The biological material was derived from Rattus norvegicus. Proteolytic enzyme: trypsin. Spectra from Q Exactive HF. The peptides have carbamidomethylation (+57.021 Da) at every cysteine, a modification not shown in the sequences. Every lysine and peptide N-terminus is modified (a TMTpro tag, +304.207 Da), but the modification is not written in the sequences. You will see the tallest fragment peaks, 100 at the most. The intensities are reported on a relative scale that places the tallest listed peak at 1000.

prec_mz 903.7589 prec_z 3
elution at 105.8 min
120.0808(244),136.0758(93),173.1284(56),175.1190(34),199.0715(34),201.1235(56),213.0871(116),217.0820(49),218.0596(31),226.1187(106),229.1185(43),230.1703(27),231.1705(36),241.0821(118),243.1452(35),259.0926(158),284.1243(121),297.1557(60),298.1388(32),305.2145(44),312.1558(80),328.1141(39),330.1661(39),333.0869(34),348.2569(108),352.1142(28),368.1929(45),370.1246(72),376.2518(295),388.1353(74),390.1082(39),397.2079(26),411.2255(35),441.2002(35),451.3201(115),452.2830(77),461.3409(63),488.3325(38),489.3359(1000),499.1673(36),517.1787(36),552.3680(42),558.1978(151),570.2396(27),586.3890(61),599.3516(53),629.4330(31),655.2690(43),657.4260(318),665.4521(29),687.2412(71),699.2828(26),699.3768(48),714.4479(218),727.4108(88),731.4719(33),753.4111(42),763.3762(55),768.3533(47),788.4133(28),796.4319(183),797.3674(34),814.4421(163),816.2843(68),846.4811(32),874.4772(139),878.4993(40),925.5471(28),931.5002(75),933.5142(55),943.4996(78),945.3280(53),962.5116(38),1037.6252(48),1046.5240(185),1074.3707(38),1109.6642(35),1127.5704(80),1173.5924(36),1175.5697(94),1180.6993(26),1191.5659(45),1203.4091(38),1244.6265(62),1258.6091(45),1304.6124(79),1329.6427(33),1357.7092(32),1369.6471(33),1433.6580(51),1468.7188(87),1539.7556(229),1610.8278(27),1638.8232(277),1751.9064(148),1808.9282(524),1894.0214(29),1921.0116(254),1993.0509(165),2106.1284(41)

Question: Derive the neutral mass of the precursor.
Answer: The neutral mass is 2708.255 Da, from (m/z − 1.00728) × 3.

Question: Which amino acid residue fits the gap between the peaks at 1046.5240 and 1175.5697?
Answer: Gap of 129.0457 observed, consistent with residue mass 129.0426 for glutamate (E).

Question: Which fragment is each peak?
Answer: 226.1187 int. PAG, 231.1705 y2, 305.2145 whole tag, 312.1558 int. ESI-H2O, 330.1661 int. ESI, 333.0869 int. CGD, 348.2569 a1, 370.1246 int. EEE-H2O, 376.2518 b1, 388.1353 int. EEE, 390.1082 int. GCGD, 461.3409 a2, 489.3359 b2, 517.1787 int. EEEE, 558.1978 int. PAGCGD, 586.3890 b3, 629.4330 a4, 657.4260 b4, 714.4479 b5, 846.4811 a6, 874.4772 b6, 931.5002 b7, 1046.5240 b8, 1175.5697 b9, 1258.6091 y11-H2O, 1304.6124 b10, 1433.6580 b11

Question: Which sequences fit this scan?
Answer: AIPAGCGDEEEEEEESILDTVL 99%

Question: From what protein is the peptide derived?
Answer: Complexin-2 (Cplx2, P84087), residues 100 to 121.